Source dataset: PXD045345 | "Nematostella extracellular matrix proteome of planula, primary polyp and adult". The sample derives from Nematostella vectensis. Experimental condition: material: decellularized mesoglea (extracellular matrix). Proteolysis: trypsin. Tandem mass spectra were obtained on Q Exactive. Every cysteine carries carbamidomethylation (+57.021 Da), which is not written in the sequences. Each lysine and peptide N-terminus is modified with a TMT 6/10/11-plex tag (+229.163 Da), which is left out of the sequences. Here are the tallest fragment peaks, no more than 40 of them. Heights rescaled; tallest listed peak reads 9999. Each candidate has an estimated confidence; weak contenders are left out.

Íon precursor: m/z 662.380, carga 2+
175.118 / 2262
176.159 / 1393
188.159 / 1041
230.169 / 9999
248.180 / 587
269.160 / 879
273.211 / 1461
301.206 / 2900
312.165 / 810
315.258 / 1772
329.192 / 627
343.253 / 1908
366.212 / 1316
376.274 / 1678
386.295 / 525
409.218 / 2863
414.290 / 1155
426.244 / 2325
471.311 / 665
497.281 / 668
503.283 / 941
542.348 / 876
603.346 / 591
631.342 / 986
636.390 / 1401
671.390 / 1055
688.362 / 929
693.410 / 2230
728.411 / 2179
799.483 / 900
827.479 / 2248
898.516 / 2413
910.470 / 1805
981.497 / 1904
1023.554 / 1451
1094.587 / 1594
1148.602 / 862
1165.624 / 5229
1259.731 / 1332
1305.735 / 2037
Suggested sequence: ICQGPYK
Posterior probability: 99%
Monoisotopic mass: 1322.7422 Da
Explained intensity: 35%
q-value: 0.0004
Protein: Transcription elongation factor SPT5 (NEMVEDRAFT_v1g171618, A7SKK6)
Taxon: Nematostella vectensis
Residues the ladder does not order: P5-Y6
Ion assignments:
tag ion: 230.169
a1: 315.258
b1: 343.253
y1: 376.274
b2: 503.283
a3: 603.346
b3: 631.342
y3: 636.390
b4: 688.362
y4: 693.410
y6: 981.497